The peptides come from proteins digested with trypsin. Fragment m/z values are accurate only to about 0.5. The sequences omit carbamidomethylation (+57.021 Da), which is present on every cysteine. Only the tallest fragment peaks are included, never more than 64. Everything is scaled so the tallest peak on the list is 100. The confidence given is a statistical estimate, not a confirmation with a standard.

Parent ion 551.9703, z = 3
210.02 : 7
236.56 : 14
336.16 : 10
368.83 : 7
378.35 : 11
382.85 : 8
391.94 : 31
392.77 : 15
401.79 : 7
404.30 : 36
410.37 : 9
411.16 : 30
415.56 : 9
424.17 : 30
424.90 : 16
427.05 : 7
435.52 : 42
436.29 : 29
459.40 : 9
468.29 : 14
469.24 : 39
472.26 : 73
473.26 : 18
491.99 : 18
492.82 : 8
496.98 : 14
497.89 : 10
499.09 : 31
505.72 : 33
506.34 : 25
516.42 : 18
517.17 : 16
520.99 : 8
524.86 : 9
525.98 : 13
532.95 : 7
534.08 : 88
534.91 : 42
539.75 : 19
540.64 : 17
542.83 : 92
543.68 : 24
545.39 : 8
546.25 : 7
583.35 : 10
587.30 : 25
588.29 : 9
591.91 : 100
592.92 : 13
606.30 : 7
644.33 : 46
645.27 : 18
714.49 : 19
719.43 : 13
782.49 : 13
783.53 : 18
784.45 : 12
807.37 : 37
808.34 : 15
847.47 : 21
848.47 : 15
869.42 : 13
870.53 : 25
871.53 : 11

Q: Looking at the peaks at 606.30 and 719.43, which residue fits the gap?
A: Observed difference: 113.13. Matching residue: leucine or isoleucine (L/I). Residue mass: 113.08.

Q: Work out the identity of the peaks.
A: 472.26 [y4], 587.30 [y5 +D], 644.33 [y6 +G], 807.37 [y7 +Y], 404.30 [y7 2+], 468.29 [y8 2+ +Q], 524.86 [y9 2+ +L], 714.49 [y12 2+ +EHL], 606.30 [b5], 719.43 [b6 +L], 847.47 [b7 +Q], 424.17 [b7 2+], 505.72 [b8 2+ +Y], 534.08 [b9 2+ +G], 591.91 [b10 2+ +D], 473.26 [y4 13C], 645.27 [y6 13C], 808.34 [y7 13C]

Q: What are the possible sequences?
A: LLEHLLQYGDPTVR
Posterior probability: 99%
Alternative assignments: none in contention